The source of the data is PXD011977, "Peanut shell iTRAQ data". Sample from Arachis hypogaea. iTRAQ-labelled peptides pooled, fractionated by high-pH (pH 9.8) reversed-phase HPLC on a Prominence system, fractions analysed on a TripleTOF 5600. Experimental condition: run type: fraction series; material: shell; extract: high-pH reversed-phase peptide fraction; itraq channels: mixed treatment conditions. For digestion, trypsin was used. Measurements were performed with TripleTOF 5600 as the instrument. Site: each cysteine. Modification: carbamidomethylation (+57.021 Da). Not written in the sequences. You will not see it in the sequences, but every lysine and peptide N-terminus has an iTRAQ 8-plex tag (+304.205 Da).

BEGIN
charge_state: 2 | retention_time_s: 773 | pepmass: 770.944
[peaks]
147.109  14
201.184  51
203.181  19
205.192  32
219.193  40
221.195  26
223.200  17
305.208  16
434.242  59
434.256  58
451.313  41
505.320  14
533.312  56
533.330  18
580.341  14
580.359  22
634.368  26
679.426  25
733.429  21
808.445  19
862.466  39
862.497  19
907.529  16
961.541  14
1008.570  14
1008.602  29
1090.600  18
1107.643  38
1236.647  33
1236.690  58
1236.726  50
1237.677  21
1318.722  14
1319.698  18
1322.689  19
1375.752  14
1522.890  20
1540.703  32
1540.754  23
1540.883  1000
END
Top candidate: EVTVEVEK, almost certain
Modified residues: only the fixed ones
Chemical formula: C54[13C]14H117N15[15N]2O22
Monoisotopic mass: 1539.8969 Da
Matched intensity: 17%
Backbone bonds with an ion: 7 of 7
Protein match: adenylate kinase (Ahy_A01g002415, A0A445ER63)
Residues: 236-243
Organism: Arachis hypogaea
Precursor neutral mass: 1539.873 Da
Peak identities: y1+ +K 451.313, y2+ +E 580.359, y3+ +V 679.426, y5+ +VE 907.529, y6+ +T 1008.602, y7+ +V 1107.643, b1+ +E 434.256, b2+ +V 533.330, b3+ +T 634.368, b4+ +V 733.429, b5+ +E 862.497, b6+ +V 961.541, b7+ +E 1090.600, a2+ 505.320